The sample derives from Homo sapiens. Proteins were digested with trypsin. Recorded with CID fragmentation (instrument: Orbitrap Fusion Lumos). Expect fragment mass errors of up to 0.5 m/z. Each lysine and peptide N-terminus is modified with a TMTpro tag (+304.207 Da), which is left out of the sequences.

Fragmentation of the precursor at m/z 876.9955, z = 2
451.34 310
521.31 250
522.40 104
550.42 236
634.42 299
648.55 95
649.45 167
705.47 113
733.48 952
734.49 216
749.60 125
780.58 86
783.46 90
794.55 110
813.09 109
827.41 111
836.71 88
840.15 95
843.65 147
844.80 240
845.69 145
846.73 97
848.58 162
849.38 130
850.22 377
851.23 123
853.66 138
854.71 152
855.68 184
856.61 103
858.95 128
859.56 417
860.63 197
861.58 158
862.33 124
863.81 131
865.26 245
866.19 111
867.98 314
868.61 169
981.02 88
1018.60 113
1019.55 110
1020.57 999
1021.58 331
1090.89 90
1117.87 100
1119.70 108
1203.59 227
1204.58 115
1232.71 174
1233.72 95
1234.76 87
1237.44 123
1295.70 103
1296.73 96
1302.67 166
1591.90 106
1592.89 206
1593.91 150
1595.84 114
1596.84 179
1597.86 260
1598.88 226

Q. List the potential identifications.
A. TDLVPEEDVK, probability 99%

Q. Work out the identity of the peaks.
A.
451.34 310 y1
521.31 250 b2
522.40 104 b2 isotope
550.42 236 y2
634.42 299 b3
648.55 95 ?
649.45 167 ?
705.47 113 a4
733.48 952 b4
734.49 216 b4 isotope
749.60 125 ?
780.58 86 ?
783.46 90 ?
794.55 110 y4
813.09 109 ?
827.41 111 ?
836.71 88 ?
840.15 95 ?
843.65 147 ?
844.80 240 ?
845.69 145 ?
846.73 97 ?
848.58 162 ?
849.38 130 ?
850.22 377 ?
851.23 123 ?
853.66 138 ?
854.71 152 ?
855.68 184 ?
856.61 103 ?
858.95 128 ?
859.56 417 ?
860.63 197 ?
861.58 158 ?
862.33 124 ?
863.81 131 ?
865.26 245 ?
866.19 111 ?
867.98 314 p-H2O²⁺
868.61 169 ?
981.02 88 ?
1018.60 113 ?
1019.55 110 ?
1020.57 999 y6
1021.58 331 y6 isotope
1090.89 90 ?
1117.87 100 ?
1119.70 108 y7
1203.59 227 b8
1204.58 115 b8 isotope
1232.71 174 y8
1233.72 95 y8 isotope
1234.76 87 ?
1237.44 123 ?
1295.70 103 ?
1296.73 96 ?
1302.67 166 b9
1591.90 106 ?
1592.89 206 ?
1593.91 150 ?
1595.84 114 ?
1596.84 179 ?
1597.86 260 ?
1598.88 226 ?

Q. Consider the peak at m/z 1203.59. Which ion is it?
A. m/z 1203.59: b8, the first 8 residues (TDLVPEED), charge 1+.

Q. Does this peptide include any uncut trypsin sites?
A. None were missed.

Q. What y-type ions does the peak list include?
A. y1, y2, y4, y6, y7 and y8.